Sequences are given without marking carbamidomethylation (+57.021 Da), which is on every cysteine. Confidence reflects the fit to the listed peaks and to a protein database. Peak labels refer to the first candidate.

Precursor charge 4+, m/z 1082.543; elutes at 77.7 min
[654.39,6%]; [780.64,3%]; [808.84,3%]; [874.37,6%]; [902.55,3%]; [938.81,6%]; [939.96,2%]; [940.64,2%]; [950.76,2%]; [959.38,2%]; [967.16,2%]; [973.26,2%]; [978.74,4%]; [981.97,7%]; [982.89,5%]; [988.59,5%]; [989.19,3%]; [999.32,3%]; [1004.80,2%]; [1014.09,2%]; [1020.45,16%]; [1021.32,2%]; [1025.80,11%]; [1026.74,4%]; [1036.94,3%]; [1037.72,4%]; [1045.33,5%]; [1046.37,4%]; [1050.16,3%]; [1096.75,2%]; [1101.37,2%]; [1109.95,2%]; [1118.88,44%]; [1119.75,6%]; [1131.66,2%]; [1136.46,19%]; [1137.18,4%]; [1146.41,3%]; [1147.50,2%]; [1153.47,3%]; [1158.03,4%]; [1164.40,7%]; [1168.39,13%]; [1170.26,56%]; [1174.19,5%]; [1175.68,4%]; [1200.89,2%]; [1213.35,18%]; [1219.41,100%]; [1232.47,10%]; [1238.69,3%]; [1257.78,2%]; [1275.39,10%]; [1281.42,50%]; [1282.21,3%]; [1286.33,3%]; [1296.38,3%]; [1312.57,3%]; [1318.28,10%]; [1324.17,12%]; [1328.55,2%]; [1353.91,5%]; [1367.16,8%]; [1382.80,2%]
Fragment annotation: 1025.80 -> y17²⁺, 1118.88 -> y19²⁺, 1168.39 -> y20²⁺, 1296.38 -> y22²⁺, 1136.46 -> y29³⁺, 1170.26 -> y30³⁺, 1219.41 -> y31³⁺, 1324.17 -> y33³⁺, 1367.16 -> y34³⁺, 1020.45 -> y26-H2O³⁺, 1213.35 -> y31-H2O³⁺ or y31-NH3³⁺, 1232.47 -> y21²⁺ or b10-H2O, 1281.42 -> y32³⁺ or b22-H2O²⁺
Leading candidate: EVEQWFTTQTEELNKQVVSSSEQLQSYQAEIIELRR as its M+1 isotope
Probability: 0.45
Not ruled out: EVEQWFTTQTEELN[+0.9840]KQVVSSSEQLQSYQAEIIELRR (prob. 0.10); EVEQWFTTQTEELNKQVVSSSEQ[+0.9840]LQSYQAEIIELRR (prob. 0.10); EVEQWFTTQTEELNKQVVSSSEQLQ[+0.9840]SYQAEIIELRR (prob. 0.05); something else (prob. 0.30)

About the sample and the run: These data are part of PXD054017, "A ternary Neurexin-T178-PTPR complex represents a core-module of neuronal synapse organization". Organisms in this study: Mus musculus and Rattus norvegicus. Sample details: material: brain membrane fraction; treatment: affinity purification with anti-GRM4; method: Orbitrap Elite, CID top10. The proteins underwent trypsin digestion. Fragmentation = CID. Expect fragment mass errors of up to 0.5 m/z.